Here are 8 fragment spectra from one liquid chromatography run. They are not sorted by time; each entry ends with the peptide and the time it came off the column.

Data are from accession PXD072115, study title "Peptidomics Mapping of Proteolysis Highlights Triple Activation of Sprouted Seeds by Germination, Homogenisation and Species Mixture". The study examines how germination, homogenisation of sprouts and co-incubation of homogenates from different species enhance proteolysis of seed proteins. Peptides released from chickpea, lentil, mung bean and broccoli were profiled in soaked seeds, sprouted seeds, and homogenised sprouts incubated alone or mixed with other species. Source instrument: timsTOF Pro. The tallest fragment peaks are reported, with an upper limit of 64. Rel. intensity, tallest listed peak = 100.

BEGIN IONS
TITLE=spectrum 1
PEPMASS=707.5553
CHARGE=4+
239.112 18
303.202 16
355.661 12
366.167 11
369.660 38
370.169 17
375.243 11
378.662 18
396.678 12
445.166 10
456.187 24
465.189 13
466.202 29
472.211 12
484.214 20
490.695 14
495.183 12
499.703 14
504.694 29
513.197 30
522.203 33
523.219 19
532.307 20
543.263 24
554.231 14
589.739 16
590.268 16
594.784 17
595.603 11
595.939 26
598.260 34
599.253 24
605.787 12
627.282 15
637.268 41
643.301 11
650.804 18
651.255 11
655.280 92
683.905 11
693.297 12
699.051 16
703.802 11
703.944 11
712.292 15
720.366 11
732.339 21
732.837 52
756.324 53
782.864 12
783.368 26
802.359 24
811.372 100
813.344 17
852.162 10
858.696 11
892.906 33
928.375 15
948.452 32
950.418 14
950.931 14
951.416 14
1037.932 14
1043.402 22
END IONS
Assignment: THTGSGGGTGDDYGTYNTHGGGGGMTGAVGK 99%
Peak labels:
- b2, 239.11
- y3, 303.20
- b9-H2O^2+, 369.66
- b9^2+, 378.66
- b5-H2O, 466.20
- b5, 484.21
- b12-H2O^2+, 513.20
- b12^2+, 522.20
- b6-H2O, 523.22
- y6, 532.31
- y13^2+, 543.26
- y19^3+, 595.60
- b7, 598.26
- a8, 627.28
- b8-H2O, 637.27
- y15^2+, 650.80
- b8, 655.28
- y8, 720.37
- y16^2+, 732.34
- b9, 756.32
- y17^2+, 782.86
- y18-H2O^2+, 802.36
- y18^2+, 811.37
- b10, 813.34
- y19^2+, 892.91
- b11, 928.38
- y12, 948.45
- y20^2+, 950.42
- b12, 1043.40
tR = 14.9 min

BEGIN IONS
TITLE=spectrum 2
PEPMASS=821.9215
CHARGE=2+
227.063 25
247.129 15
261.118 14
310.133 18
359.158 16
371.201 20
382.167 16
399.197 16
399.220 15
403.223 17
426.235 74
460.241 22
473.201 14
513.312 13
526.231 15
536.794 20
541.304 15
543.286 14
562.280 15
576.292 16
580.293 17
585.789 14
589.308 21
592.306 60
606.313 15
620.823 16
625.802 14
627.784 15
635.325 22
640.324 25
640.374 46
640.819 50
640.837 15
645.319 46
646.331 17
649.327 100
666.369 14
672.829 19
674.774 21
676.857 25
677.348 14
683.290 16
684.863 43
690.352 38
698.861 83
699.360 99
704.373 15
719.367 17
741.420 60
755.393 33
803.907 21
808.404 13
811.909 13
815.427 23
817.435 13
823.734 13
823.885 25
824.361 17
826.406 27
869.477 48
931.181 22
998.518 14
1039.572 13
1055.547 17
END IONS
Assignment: VVERGVTQEGQGGVLD 99%
Peak labels:
- y2, 247.13
- int. TQE, 359.16
- y4, 403.22
- b8-H2O^2+, 426.24
- y5, 460.24
- a5, 513.31
- b5, 541.30
- b11^2+, 592.31
- b12^2+, 620.82
- b13-H2O^2+, 640.32
- b6, 640.37
- b13-NH3^2+, 640.82
- y7, 645.32
- b13^2+, 649.33
- b14-NH3^2+, 690.35
- b14^2+, 698.86
- b14^2+ iso1, 699.36
- b7, 741.42
- b15^2+, 755.39
- b8, 869.48
- b9, 998.52
- b10, 1055.55
tR = 18.7 min

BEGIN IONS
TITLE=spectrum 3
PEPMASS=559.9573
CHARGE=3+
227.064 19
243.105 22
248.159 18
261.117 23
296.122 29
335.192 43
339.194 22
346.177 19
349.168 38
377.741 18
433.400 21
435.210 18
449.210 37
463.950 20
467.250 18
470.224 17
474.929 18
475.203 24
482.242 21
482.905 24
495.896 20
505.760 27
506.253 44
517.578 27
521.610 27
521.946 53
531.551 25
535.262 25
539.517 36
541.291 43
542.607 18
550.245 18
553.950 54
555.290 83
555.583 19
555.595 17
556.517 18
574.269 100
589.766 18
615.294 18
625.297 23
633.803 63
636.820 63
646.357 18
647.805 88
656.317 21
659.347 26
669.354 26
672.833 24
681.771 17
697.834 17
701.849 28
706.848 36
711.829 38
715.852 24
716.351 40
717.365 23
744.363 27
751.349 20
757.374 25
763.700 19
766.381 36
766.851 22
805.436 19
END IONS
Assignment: DRRPGDAEIVYASTK 99%
Peak labels:
- y2, 248.16
- y3, 335.19
- b6^2+, 349.17
- b8^2+, 449.21
- b9^2+, 505.76
- y14^3+, 521.61
- p-H2O^3+, 553.95
- b10^2+, 555.29
- b11^2+, 636.82
- b13-H2O^2+, 706.85
- b13^2+, 715.85
- b13^2+ iso1, 716.35
- b7-NH3, 751.35
- b14-H2O^2+, 757.37
- b14^2+, 766.38
tR = 16.2 min

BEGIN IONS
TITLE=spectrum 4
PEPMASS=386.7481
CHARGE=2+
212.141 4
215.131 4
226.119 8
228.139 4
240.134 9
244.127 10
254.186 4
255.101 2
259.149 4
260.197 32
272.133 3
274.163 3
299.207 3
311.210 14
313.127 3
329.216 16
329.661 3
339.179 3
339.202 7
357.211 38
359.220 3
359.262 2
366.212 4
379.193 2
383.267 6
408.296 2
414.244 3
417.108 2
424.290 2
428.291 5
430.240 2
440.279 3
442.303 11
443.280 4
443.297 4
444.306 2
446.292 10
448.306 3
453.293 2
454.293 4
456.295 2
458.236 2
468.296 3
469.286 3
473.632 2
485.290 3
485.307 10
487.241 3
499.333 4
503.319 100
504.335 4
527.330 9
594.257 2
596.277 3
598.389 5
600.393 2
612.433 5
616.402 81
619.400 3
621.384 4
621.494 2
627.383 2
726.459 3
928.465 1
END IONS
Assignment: GVIGSVIK 99%
Peak labels:
- int. GSV-H2O, 226.12
- int. GSV, 244.13
- y2, 260.20
- int. VIGS, 357.21
- y3, 359.26
- y4-H2O, 428.29
- y4, 446.29
- y5-H2O, 485.31
- y5, 503.32
- y6-H2O, 598.39
- y6, 616.40
tR = 22.2 min

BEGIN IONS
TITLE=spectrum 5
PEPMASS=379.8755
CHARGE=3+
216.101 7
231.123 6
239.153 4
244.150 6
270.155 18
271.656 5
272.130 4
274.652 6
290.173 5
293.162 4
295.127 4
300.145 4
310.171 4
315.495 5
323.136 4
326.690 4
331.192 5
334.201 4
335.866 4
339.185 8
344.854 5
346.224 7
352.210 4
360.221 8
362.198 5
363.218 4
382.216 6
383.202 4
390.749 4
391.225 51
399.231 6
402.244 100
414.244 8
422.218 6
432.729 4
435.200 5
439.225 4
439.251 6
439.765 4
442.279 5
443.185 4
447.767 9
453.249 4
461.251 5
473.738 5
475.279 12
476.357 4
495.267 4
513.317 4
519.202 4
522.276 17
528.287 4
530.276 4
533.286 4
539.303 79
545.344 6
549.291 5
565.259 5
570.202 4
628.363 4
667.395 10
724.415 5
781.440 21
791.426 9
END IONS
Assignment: NEIGGKHGIGR 99%
Peak labels:
- a2, 216.10
- y5^2+, 270.16
- y6^2+, 334.20
- y8^2+, 391.23
- y4, 402.24
- y9-NH3^2+, 439.25
- y9^2+, 447.77
- b10-NH3^2+, 473.74
- y5-NH3, 522.28
- y5, 539.30
- y6, 667.40
- y7, 724.42
- y8, 781.44
tR = 7.9 min

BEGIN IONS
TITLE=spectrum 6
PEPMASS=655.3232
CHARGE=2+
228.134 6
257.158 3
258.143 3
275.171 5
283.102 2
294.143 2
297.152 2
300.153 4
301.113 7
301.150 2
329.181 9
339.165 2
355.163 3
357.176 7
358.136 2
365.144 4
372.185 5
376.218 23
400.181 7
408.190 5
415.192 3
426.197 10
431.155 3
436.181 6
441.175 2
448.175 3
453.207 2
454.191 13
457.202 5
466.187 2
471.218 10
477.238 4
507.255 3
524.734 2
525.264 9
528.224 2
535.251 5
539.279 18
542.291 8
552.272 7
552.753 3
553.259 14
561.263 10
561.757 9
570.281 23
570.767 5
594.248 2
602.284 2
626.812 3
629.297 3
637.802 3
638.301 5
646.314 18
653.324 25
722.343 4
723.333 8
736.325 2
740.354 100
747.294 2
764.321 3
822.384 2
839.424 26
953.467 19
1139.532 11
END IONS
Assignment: GIGENVSNYTQK 99%
Peak labels:
- b3, 228.13
- y2-H2O, 257.16
- y2-NH3, 258.14
- y2, 275.17
- int. GEN-H2O, 283.10
- int. IGE, 300.15
- int. GEN, 301.11
- int. NVS, 301.15
- a4, 329.18
- b4-H2O, 339.17
- b4, 357.18
- int. SNY, 365.14
- y3, 376.22
- int. GENV, 400.18
- int. NVSN, 415.19
- b5-H2O, 453.21
- b5-NH3, 454.19
- b5, 471.22
- y8^2+, 477.24
- y4, 539.28
- b6-H2O, 552.27
- b6-NH3, 553.26
- y10-H2O^2+, 561.26
- y10-NH3^2+, 561.76
- y11^2+, 626.81
- p-H2O^2+, 646.31
- y5, 653.32
- y6-H2O, 722.34
- y6-NH3, 723.33
- y6, 740.35
- y7, 839.42
- y8, 953.47
- y10, 1139.53
tR = 18.3 min

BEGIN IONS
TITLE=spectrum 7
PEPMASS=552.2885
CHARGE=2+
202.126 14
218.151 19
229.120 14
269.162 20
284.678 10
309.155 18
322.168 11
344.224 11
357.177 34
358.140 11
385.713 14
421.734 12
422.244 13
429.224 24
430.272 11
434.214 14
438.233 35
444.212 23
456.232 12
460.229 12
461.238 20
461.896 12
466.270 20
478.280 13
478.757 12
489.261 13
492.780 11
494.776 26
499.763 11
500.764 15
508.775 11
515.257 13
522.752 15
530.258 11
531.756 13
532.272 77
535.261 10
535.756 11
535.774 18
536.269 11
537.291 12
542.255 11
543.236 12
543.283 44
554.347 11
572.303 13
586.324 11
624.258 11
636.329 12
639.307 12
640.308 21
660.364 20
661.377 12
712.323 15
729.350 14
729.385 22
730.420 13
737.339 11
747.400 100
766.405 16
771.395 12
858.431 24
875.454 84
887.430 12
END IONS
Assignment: DIQSKAQDAK 99%
Peak labels:
- y2, 218.15
- b2, 229.12
- b6^2+, 322.17
- b3, 357.18
- y8-H2O^2+, 429.22
- y8^2+, 438.23
- b4, 444.21
- y4, 461.24
- y9^2+, 494.78
- y5, 532.27
- p-H2O^2+, 543.28
- b5, 572.30
- y6, 660.36
- y7-H2O, 729.39
- y7, 747.40
- b7, 771.40
- y8-NH3, 858.43
- y8, 875.45
tR = 7.3 min

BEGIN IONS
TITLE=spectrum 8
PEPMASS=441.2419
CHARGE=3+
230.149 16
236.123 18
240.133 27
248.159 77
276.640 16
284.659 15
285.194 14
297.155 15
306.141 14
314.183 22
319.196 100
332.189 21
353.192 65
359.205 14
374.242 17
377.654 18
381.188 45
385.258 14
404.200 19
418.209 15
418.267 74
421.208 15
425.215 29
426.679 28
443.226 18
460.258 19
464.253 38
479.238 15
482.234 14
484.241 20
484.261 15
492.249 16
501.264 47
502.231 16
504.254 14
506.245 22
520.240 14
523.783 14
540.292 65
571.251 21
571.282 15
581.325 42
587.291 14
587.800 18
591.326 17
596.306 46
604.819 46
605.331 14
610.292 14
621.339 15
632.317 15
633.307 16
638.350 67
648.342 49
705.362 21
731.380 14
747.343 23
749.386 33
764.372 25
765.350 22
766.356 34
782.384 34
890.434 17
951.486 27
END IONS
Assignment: IEKGQQGYVATK 99%
Peak labels:
- y2-H2O, 230.15
- y2, 248.16
- int. KGQ, 314.18
- y3, 319.20
- y4, 418.27
- int. EKGQ, 443.23
- y10^2+, 540.29
- y5, 581.33
- y11-NH3^2+, 596.31
- y11^2+, 604.82
- y6, 638.35
- y7-NH3, 749.39
- y9, 951.49
tR = 8.4 min